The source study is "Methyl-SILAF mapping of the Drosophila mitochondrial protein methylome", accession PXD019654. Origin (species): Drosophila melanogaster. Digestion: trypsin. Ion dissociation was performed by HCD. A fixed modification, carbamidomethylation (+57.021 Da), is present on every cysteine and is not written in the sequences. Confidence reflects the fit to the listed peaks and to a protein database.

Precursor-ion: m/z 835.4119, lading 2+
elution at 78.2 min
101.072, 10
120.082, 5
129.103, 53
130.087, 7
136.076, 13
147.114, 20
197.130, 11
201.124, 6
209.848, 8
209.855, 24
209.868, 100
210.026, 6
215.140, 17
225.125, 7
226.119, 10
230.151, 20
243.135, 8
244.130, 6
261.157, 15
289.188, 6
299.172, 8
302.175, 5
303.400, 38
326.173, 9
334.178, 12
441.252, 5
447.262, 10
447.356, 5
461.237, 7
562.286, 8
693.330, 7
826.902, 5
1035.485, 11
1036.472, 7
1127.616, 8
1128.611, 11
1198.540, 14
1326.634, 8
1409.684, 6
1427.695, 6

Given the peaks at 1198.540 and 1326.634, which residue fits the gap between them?
The difference is 128.094, which corresponds to lysine (K), residue mass 128.095.

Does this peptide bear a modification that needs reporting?
No modifications to list.

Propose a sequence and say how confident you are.
EITKYNDLMTAENK - 0.99

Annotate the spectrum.
y1-H2O = 129.103; y1 = 147.114; a2 = 215.140; y2 = 261.157; y10 = 1198.540; immonium Y = 136.076; y9 = 1035.485; b3-H2O = 326.173; b2 = 243.135; y11 = 1326.634; y5 = 562.286; y6 = 693.330; y4 = 461.237; b2-H2O = 225.125; y1-NH3 = 130.087; b12 = 1409.684; y2-NH3 = 244.130; y12 = 1427.695; precursor-NH3²⁺ = 826.902